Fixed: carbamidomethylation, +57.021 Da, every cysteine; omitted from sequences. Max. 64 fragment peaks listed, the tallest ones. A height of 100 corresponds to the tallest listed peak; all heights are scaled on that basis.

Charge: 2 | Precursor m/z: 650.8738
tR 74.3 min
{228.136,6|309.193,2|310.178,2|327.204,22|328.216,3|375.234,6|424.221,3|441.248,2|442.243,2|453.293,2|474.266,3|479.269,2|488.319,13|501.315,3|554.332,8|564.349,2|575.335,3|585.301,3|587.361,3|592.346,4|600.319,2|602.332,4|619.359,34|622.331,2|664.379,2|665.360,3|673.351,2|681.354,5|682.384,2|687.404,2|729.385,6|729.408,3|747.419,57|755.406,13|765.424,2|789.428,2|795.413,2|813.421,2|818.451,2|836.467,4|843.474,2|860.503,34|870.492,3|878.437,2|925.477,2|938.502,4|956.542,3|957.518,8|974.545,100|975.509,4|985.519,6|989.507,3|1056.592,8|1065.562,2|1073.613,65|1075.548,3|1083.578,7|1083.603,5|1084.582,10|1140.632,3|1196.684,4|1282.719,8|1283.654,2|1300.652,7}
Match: NLVNLQMLSLR
Certainty: 99%
PTMs: none | Elemental formula: C56H101N17O16S | Calculated monoisotopic mass: 1299.7333 Da | Mass error: -0.2 ppm | Explained intensity: 73% | Cleavages seen: 7 of 10 | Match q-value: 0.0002 | Order not shown by the fragments: N1-L2, S9-R11
Identified fragments: 375.234 is y3+ +SLR | 488.319 is y4+ +L | 619.359 is y5+ +M | 310.178 is y5++ | 747.419 is y6+ +Q | 860.503 is y7+ +L | 974.545 is y8+ +N | 1073.613 is y9+ +V | 228.136 is b2+ +NL | 327.204 is b3+ +V | 441.248 is b4+ +N | 554.332 is b5+ +L | 682.384 is b6+ +Q | 813.421 is b7+ +M | 602.332 is y5-NH3+ | 729.408 is y6-H2O+ | 843.474 is y7-NH3+ | 956.542 is y8-H2O+ | 957.518 is y8-NH3+ | 479.269 is y8-NH3++ | 1056.592 is y9-NH3+ | 309.193 is b3-H2O+ | 424.221 is b4-NH3+ | 664.379 is b6-H2O+ | 665.360 is b6-NH3+ | 795.413 is b7-H2O+

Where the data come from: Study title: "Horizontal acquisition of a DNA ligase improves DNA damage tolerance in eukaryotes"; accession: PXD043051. The origin of the sample is Adineta vaga. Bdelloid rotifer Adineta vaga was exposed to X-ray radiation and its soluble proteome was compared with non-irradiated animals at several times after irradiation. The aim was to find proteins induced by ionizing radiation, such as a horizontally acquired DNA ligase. Sample conditions: material: whole animal soluble protein extract. Protein cleavage by trypsin. Instrument of acquisition: timsTOF Pro.